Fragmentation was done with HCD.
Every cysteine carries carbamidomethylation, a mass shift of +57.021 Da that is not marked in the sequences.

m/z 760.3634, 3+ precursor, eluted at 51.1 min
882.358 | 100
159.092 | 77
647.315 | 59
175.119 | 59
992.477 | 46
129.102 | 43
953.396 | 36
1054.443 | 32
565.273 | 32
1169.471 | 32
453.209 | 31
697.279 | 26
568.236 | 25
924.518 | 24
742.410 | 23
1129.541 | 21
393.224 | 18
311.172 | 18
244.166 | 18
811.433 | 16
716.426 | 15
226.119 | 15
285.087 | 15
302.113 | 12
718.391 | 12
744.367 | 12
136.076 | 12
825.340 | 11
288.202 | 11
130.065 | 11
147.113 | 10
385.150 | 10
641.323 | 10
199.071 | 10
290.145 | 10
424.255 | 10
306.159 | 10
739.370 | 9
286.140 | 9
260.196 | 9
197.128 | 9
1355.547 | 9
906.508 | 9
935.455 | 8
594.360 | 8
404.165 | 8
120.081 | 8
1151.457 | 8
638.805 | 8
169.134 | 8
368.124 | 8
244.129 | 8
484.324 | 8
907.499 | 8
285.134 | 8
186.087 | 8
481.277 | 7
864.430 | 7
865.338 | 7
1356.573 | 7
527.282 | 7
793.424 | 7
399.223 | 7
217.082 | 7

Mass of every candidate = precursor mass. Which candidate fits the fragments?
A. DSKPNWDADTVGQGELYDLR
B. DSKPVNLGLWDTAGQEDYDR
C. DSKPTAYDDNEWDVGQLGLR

Answer: B
Ion matches (b and y): 2 for A, 15 for B and 2 for C.

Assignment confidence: highly likely, 90%
Fragment annotation:
| m/z | ion |
|---|---|
| 136.076 | imm(Y) |
| 159.092 | imm(W) |
| 169.134 | int(PV-CO) |
| 175.119 | y1 |
| 186.087 | int(GQ) |
| 197.128 | int(PV) |
| 199.071 | int(DT-H2O) |
| 217.082 | int(DT) |
| 290.145 | y2 |
| 302.113 | int(WD) |
| 311.172 | int(PVN) |
| 404.165 | y6-H2O^2 |
| 424.255 | int(PVNL) |
| 453.209 | y3 |
| 481.277 | int(PVNLG) |
| 527.282 | b5 |
| 568.236 | y4 |
| 594.360 | int(PVNLGL) |
| 641.323 | b6 |
| 697.279 | y5 |
| 793.424 | b8-H2O |
| 811.433 | b8 |
| 825.340 | y6 |
| 865.338 | y7-NH3 |
| 882.358 | y7 |
| 906.508 | b9-H2O |
| 924.518 | b9 |
| 953.396 | y8 |
| 1054.443 | y9 |
| 1151.457 | y10-H2O |
| 1169.471 | y10 |
| 1355.547 | y11 |